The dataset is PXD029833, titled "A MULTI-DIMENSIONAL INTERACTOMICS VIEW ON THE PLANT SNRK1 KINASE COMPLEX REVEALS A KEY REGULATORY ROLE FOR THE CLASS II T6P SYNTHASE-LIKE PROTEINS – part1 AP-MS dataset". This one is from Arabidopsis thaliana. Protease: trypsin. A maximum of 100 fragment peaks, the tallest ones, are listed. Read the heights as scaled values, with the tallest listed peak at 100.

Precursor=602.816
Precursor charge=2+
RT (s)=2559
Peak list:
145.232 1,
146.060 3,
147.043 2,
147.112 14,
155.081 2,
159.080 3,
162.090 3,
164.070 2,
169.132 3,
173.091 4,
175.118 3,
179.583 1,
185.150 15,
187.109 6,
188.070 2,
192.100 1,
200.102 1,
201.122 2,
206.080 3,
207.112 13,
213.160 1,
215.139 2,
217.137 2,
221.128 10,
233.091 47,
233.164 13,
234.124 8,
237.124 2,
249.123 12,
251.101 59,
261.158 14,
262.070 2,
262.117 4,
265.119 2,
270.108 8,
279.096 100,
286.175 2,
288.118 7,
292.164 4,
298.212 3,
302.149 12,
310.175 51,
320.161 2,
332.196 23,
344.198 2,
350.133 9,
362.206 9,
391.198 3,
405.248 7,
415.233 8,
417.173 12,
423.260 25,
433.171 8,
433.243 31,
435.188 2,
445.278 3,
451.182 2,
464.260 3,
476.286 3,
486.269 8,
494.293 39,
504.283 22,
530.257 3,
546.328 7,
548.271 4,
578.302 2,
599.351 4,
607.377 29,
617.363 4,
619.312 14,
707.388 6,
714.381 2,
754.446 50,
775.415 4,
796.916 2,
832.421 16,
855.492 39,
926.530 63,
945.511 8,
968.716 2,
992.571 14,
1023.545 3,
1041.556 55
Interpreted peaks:
ion	m/z
y1	147.11
internal AT-H2O	155.08
internal AT	173.09
internal TF-CO	221.13
internal FI-CO	233.16
internal TF	249.12
a2	251.10
internal FI	261.16
internal DAT-H2O	270.11
b2	279.10
internal DAT	288.12
y2-H2O	292.16
internal IAI	298.21
internal ATF-H2O	302.15
y2	310.18
internal ATF	320.16
internal FIA	332.20
internal TFI-H2O	344.20
b3	350.13
internal TFI	362.21
y3-H2O	405.25
y3	423.26
b4-H2O	433.17
internal ATFI	433.24
internal DATF	435.19
internal FIAI	445.28
b4	451.18
y4-H2O	476.29
y4	494.29
y5	607.38
y6	754.45
y7	855.49
y8	926.53
y9-H2O	1023.55
y9	1041.56
Putative peptide: YDATFIAIYK [99%]
Chemical formula: C59H85N11O16
Share of listed intensity explained: 72%
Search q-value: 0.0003
Neutral mass: 1203.617 Da
Order taken from the database: none